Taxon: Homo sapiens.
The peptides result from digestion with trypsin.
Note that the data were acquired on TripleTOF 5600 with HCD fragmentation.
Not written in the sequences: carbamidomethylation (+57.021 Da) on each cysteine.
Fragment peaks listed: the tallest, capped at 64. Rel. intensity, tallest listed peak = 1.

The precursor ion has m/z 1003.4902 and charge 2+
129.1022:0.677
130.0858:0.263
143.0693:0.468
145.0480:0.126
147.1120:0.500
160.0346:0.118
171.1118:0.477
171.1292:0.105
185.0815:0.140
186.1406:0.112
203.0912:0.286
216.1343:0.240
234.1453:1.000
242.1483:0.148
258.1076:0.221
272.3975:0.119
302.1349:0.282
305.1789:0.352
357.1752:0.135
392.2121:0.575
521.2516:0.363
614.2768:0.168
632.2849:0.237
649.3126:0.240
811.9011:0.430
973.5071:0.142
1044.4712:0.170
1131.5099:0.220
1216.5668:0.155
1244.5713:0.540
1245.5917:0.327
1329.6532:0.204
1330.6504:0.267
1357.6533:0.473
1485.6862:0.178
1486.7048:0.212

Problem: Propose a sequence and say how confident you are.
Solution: VAADGESREESLIQESASK
P(correct): 99%
Close rivals: none

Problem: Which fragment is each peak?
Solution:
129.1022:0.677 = y1-18
130.0858:0.263 = y1-17
143.0693:0.468 = unknown
145.0480:0.126 = unknown
147.1120:0.500 = y1
160.0346:0.118 = unknown
171.1118:0.477 = b2
171.1292:0.105 = unknown
185.0815:0.140 = unknown
186.1406:0.112 = unknown
203.0912:0.286 = unknown
216.1343:0.240 = y2-18
234.1453:1.000 = y2
242.1483:0.148 = b3
258.1076:0.221 = QE internal
272.3975:0.119 = unknown
302.1349:0.282 = unknown
305.1789:0.352 = y3
357.1752:0.135 = b4
392.2121:0.575 = y4
521.2516:0.363 = y5
614.2768:0.168 = b12-17^2
632.2849:0.237 = y6-17
649.3126:0.240 = y6
811.9011:0.430 = unknown
973.5071:0.142 = unknown
1044.4712:0.170 = unknown
1131.5099:0.220 = unknown
1216.5668:0.155 = a12
1244.5713:0.540 = b12
1245.5917:0.327 = unknown
1329.6532:0.204 = a13
1330.6504:0.267 = a13 iso1
1357.6533:0.473 = b13
1485.6862:0.178 = unknown
1486.7048:0.212 = unknown

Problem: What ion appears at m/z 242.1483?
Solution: The ion at m/z 242.1483 is b3, corresponding to the first 3 residues (VAA), charge 1+.

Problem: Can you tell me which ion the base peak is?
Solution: Assignment for m/z 234.1453: y2, i.e. the last 2 residues (SK), charge 1+.

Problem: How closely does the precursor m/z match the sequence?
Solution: The computed m/z is 1003.4873; the error is therefore +2.9 ppm.